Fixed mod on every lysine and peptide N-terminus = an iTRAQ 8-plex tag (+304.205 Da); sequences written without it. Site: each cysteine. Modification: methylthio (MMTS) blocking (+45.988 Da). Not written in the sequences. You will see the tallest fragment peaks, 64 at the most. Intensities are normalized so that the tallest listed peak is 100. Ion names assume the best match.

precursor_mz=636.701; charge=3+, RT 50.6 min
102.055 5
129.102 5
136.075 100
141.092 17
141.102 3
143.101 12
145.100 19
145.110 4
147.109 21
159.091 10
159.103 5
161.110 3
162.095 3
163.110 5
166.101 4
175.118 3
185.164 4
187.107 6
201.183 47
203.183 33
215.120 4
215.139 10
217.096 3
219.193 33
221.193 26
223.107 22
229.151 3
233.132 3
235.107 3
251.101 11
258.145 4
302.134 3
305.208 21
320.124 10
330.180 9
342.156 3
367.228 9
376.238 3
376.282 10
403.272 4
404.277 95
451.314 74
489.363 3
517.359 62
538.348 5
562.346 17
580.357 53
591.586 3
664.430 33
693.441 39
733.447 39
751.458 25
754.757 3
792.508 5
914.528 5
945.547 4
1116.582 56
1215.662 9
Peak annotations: 451.31 y(1) +K, 580.36 y(2) +E, 693.44 y(3) +L, 792.51 y(4) +V, 404.28 b(1) +V, 517.36 b(2) +L, 664.43 b(3) +F, 751.46 b(4) +S, 914.53 b(5) +Y, 1116.58 b(7) +SD, 1215.66 b(8) +V, 562.35 y(2)-H2O, 733.45 b(4)-H2O, 376.28 a(1), 489.36 a(2), 217.10 internal FS-H2O, 223.11 internal SY-CO, 235.11 internal FS, 251.10 internal SY, 302.13 internal SDV, 102.06 imm(E), 136.08 imm(Y), 305.21 cleaved tag
Sequence: VLFSYSDVLEK (high, 99%)
Modifications: only the fixed ones
Elemental formula: C75[13C]14H142N18[15N]2O25
Calculated monoisotopic mass: 1907.0865 Da
Explained intensity: 67%
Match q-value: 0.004
Termini: one end was not made by the enzyme

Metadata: Sample from Trichinella pseudospiralis. Conditions of this sample: material: excretory-secretory products of muscle larvae; time: muscle larva stage; isolates mixed: USA, Australia, Russia (2 channels each). Digestion enzyme: trypsin. Analysis was carried out on Q Exactive.